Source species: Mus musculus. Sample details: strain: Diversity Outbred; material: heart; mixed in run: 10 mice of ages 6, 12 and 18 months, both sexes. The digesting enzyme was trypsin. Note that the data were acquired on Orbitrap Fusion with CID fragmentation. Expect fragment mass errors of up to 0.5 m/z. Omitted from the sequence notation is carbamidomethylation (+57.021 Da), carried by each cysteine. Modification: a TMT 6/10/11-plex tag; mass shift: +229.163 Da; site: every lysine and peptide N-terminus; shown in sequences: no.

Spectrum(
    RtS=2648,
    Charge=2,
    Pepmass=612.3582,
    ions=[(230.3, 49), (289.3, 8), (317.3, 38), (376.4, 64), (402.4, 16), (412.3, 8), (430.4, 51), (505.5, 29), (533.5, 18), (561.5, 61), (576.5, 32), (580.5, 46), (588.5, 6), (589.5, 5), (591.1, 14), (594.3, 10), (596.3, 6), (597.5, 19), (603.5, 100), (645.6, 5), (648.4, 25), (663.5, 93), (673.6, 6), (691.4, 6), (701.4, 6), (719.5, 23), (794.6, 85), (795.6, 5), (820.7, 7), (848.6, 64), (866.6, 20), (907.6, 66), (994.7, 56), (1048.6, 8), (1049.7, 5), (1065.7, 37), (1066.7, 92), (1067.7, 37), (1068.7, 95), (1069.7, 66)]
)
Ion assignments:
- 289.3: a1
- 317.3: b1
- 376.4: y1
- 402.4: a2
- 412.3: b2-H2O
- 430.4: b2
- 505.5: y2
- 533.5: a3
- 561.5: b3
- 576.5: y3
- 603.5: p-H2O 2+
- 645.6: y4-H2O
- 648.4: b4
- 663.5: y4
- 701.4: b5-H2O
- 719.5: b5
- 794.6: y5
- 795.6: y5 isotope
- 848.6: b6
- 907.6: y6
Leading candidate: SLMSAEK
Confidence in the match: 99%
PTMs: only the fixed ones
Molecular formula: C47[13C]8H96N10[15N]2O16S
Monoisotopic mass: 1222.6997 Da
Backbone bonds with an ion: 6 of 6
From protein: Solute carrier family 12 member 7 (Slc12a7, Q9WVL3)
Observed mass: 1222.702 Da
Order not fixed by the main ion series: none